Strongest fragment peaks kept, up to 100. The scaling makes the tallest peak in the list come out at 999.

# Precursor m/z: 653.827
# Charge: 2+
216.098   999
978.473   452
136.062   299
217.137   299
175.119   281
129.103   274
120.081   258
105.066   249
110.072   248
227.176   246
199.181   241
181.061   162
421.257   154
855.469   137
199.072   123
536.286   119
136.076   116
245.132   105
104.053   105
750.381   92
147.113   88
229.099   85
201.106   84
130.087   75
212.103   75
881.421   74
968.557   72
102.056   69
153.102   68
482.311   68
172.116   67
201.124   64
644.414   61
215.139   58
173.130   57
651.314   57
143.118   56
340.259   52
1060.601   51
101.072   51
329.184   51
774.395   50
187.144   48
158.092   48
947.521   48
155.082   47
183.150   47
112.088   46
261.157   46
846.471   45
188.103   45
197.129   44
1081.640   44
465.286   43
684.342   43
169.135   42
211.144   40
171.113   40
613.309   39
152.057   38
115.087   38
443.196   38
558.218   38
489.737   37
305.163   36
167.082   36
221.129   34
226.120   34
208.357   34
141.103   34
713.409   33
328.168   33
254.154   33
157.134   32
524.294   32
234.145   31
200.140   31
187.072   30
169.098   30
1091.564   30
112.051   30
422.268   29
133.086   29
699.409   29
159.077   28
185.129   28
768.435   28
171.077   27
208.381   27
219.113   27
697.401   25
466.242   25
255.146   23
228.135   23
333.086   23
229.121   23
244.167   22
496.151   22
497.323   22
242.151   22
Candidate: SQIPMVDDVFR [near certain, 99%]
Mods: none
Calculated mass: 1305.6387 Da
Intensity explained: 37%
Cleavages seen: 8 of 10
Protein match: Serine protease p2 (NCU00673, Q7SHY0)
Protein positions: 78-88
Taxon: Neurospora crassa
Neutral mass: 1305.639 Da
Stretches of unproven order: S1-Q2, V9-F10
Matched peaks: 101.072 -> imm. Q | 104.053 -> imm. M | 112.088 -> imm. R-NH3 | 120.081 -> imm. F | 158.092 -> y1-NH3 | 175.119 -> y1 | 188.103 -> a2 | 199.072 -> b2-NH3 | 216.098 -> b2 | 305.163 -> y2-NH3 | 328.168 -> internal PMV | 329.184 -> b3 | 421.257 -> y3 | 443.196 -> internal PMVD | 489.737 -> y8^2 | 536.286 -> y4 | 651.314 -> y5 | 750.381 -> y6 | 881.421 -> y7 | 978.473 -> y8 | 1091.564 -> y9

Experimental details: The material is from Neurospora crassa. Peptides were produced with trypsin as the protease. The experiment used Q Exactive as its mass spectrometer.